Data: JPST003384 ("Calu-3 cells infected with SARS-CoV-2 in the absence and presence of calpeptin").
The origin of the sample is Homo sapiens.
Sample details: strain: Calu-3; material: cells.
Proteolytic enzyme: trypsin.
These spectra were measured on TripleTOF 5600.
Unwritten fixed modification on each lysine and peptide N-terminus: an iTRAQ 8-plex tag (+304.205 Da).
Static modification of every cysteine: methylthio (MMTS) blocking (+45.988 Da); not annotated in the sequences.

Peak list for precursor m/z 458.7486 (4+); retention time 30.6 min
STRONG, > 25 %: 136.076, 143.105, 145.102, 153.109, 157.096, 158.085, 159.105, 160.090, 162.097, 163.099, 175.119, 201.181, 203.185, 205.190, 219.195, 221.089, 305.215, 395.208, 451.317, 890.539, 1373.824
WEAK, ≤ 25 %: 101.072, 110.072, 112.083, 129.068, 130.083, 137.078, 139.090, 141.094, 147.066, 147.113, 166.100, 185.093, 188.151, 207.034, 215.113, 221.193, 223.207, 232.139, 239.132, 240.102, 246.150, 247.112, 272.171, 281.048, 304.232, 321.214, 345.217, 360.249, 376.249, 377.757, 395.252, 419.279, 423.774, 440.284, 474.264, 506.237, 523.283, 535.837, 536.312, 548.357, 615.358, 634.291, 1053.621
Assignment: RISQTYQQQYGR [90%]
Mods: only the fixed ones
Chemical formula: C72[13C]7H126N25[15N]O24
Precursor mass error: +0.5 ppm
Share of listed intensity explained: 25%
Cleavages seen: 5 of 11
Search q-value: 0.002
Source protein: Annexin A4 (ANXA4, P09525)
Position in protein: 123-134
Observed mass: 1830.965 Da
Order taken from the database: R1-Q4, Y6-Q9
Labelled peaks:
101.072 → immonium Q
136.076 → immonium Y
137.078 → immonium Y iso1
175.119 → y1
215.113 → y2-NH3
232.139 → y2
305.215 → tag ion
395.208 → y3
395.252 → b4²⁺
506.237 → y4-NH3
634.291 → y5-NH3
890.539 → b5